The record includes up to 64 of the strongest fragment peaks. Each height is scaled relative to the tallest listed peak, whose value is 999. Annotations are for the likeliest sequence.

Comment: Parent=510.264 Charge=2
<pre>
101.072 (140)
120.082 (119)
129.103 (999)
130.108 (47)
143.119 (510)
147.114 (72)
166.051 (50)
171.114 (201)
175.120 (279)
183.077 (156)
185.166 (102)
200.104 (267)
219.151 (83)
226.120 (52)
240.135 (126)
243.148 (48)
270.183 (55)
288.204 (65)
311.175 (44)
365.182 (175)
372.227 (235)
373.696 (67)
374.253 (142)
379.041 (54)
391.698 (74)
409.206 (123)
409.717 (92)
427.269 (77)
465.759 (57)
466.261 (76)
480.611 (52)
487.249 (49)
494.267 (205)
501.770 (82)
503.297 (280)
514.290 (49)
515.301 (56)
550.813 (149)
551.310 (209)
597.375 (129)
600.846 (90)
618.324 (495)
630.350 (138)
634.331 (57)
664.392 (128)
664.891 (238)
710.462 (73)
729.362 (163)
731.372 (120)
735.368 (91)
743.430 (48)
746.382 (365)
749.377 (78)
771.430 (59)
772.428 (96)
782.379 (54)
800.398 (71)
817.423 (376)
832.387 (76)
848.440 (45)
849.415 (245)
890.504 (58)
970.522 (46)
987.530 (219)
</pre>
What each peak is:
- y1 +K, 147.114
- y3 +PQ, 372.227
- y4 +D, 487.249
- y5 +F, 634.331
- y6 +T, 735.368
- y7 +N, 849.415
- b2 +AV, 171.114
- y1-H2O, 129.103
- y7-NH3, 832.387
- a2, 143.119
- imm(Q), 101.072
- imm(F), 120.082
- y1-H2O M+1, 130.108
Interpretation: AVNTFDPQK - high, 99%
Formula: C45H70N12O15
Theoretical neutral mass: 1018.5084 Da
Matched intensity: 31%
Backbone bonds with an ion: 6 of 8
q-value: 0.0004
Protein's organism: Acididesulfobacillus acetoxydans

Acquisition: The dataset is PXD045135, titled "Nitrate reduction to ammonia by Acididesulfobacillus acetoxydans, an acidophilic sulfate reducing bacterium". Source organism: Acididesulfobacillus acetoxydans. The sample: strain: DSM 29876; material: cells; medium: anoxic basal medium with glycerol and yeast extract; time: mid-exponential phase; treatment: sulfate as electron acceptor (20 mM sulfate). The enzyme used for digestion was trypsin. Measured on Orbitrap Exploris 480 (HCD).